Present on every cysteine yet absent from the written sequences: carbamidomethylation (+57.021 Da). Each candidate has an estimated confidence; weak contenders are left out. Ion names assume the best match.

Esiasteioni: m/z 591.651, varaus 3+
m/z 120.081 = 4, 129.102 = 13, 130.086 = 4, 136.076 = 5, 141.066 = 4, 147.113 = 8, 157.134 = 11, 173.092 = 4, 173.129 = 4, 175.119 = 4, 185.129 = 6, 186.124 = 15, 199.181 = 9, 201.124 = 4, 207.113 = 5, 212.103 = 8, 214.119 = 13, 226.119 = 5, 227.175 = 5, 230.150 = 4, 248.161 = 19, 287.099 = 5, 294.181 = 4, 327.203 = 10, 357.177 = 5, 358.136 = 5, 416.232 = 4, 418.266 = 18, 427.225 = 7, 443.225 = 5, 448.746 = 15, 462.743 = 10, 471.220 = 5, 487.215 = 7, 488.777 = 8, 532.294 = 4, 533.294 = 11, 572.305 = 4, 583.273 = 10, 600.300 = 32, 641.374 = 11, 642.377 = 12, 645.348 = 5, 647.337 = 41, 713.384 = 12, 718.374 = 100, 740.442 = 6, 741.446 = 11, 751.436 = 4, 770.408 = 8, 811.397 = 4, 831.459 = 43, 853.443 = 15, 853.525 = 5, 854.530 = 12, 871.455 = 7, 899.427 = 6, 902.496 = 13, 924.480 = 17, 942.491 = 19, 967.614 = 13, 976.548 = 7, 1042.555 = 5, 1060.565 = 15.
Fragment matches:
129.10	y1-18
130.09	y1-17
147.11	y1
157.13	internal-AI-28
173.09	internal-TA
185.13	internal-AI
199.18	internal-LI-28
201.12	y4-17(2+)
226.12	b2-18
227.18	internal-LI
230.15	y2-18
248.16	y2
287.10	internal-NDG
357.18	internal-ENL
358.14	internal-ANDG
416.23	y8(2+)
418.27	y4
427.23	b8-18(2+)
462.74	b9-18(2+)
487.22	b4
533.29	y5
572.31	a5
583.27	b5-17
600.30	b5
647.34	y6
713.38	b6
718.37	y7
770.41	b7
831.46	y8
853.44	b8-18
871.46	b8
902.50	y9
924.48	b9-18
942.49	b9
1042.56	y11-18
1060.57	y11
Peptide: DKENLIGTAIANDGITK
Match confidence: 99%
Monoisotopic mass: 1771.9316 Da; Intensity explained: 71%; Bonds covered: 12 of 16; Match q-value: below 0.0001; From protein: NADH-dependent butanol dehydrogenase A (SMUL_2638, A0AA86AP85); Organism: Sulfurospirillum multivorans; Precursor neutral mass: 1771.931 Da

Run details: The study covers Sulfurospirillum multivorans and Sulfurospirillum cavolei NBRC 109482. Sample conditions: material: cells; extract: crude extract, short SDS gel cleanup. Proteins were digested with trypsin. Instrument = Orbitrap Fusion; fragmentation = HCD.